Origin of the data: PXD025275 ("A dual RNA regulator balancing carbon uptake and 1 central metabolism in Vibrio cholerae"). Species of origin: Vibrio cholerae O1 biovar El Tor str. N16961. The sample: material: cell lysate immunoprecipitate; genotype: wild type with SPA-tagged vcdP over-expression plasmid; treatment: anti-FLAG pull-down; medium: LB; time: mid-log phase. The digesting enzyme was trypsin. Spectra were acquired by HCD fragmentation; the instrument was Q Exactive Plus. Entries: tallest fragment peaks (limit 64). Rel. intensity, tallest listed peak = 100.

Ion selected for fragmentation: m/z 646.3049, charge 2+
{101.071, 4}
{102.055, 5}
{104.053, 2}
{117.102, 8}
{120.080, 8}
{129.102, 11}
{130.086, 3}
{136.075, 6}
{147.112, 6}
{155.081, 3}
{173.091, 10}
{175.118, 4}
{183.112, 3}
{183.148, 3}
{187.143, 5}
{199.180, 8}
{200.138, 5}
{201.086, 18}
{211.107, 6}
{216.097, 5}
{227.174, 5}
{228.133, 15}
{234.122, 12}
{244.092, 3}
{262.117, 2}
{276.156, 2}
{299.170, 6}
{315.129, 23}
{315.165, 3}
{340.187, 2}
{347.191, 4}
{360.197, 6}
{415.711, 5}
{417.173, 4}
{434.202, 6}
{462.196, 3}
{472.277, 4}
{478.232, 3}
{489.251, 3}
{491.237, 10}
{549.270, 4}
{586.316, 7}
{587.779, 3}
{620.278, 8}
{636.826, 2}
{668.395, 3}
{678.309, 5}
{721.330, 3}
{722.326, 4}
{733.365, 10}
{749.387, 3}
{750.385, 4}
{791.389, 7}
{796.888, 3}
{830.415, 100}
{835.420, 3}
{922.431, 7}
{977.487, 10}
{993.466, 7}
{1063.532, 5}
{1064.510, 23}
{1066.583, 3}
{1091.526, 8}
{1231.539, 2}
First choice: AENFPLEMGAGR - high, 99%
Molecular formula: C55H86N16O18S | Calculated monoisotopic mass: 1290.6027 Da | Intensity explained: 55% | From protein: Trigger factor (tig, Q9KQS5) | Taxon: Vibrio cholerae | Neutral mass: 1290.595 Da
Peak assignments:
y1 175.12
y4 360.20
y5 491.24
y6 620.28
y7 733.37
y8 830.42
y8^2 415.71
y9 977.49
y10 1091.53
b2 201.09
b3 315.13
b4 462.20
a2 173.09
a4 434.20
internal EN-CO 216.10
internal NF-CO 234.12
internal EN 244.09
internal NF 262.12
internal PLE 340.19
imm(E) 102.06
imm(M) 104.05
imm(F) 120.08